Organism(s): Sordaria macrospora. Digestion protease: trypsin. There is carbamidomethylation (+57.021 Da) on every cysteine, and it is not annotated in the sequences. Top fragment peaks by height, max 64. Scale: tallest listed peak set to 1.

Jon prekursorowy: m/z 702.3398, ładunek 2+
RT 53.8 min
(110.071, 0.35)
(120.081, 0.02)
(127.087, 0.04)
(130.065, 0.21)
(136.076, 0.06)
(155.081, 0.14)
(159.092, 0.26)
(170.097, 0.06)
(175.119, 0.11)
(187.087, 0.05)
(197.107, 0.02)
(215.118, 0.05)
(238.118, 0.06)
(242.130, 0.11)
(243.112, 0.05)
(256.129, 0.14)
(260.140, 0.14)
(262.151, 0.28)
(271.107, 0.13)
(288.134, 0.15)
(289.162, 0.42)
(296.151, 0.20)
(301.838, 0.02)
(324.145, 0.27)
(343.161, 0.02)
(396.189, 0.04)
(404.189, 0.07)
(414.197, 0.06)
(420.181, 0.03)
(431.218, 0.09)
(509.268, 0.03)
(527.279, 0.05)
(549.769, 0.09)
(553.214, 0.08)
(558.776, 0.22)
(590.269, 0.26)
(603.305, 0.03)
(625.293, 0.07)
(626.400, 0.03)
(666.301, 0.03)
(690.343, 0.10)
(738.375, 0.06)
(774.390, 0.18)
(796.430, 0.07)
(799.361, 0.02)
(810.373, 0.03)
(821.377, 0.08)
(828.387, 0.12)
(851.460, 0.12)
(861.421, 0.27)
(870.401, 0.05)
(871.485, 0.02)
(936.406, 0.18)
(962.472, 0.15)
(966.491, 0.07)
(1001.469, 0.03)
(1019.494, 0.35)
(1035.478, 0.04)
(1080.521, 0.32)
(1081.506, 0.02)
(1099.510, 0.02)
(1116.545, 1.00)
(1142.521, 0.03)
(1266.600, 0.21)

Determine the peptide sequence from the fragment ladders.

Charge 2+ and m/z 702.3398 put the neutral mass of the precursor at 1402.665 Da.

y ladder, read from the C-terminal end, beginning with water plus a proton (19.018):
y1 175.119: +156.101 = R
y2 262.151: +87.032 = S
y? 625.293: +363.142 = an open gap
y? 738.375: +113.082 = L/I
y? 851.460: +113.085 = L/I
y? 966.491: +115.031 = D
y? 1080.521: +114.030 = N
y? 1266.600: +186.079 = W
The whole peptide (MH+) lies 137.07 above the last y ion, matching H

b ions read from the N-terminal end; the starting point is a proton (1.007):
b2 324.145: +323.138 = possibly H + W
b4 553.214: +229.069 = possibly D + N
b5 666.301: +113.087 = L/I
b? 1142.521: +476.220 = an open gap
Whole peptide (MH+, less water) minus the last b ion: 243.14 = possibly D + K, or R + S

Putting the steps together: HWNDLL(363.142 Da)SR. This is not a full sequence. Mass does not tell L from I, so L stands for either.

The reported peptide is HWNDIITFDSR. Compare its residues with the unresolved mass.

363.142 Da is TFD, whose residues add up to 363.143.
Whole peptide: calculated 1402.663 Da, measured 1402.665.

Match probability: 99%
Identified fragments: imm H 110.071, imm F 120.081, imm W 159.092, y1 175.119, y2 262.151, a2 296.151, b2 324.145, int(NDI) 343.161, b3-H2O 420.181, b4 553.214, y5 625.293, b5 666.301, y6 738.375, y7 851.460, y8 966.491, y9 1080.521, b9 1142.521, y10 1266.600
Another precursor seems to contribute: WTPGTSALWDNR, charge 2, m/z 702.34; its peaks: b2 288.134, y2 289.162, y3 404.189, y4 590.269, y6 774.390, y7 861.421, y8 962.472, y9 1019.494, y10 1116.545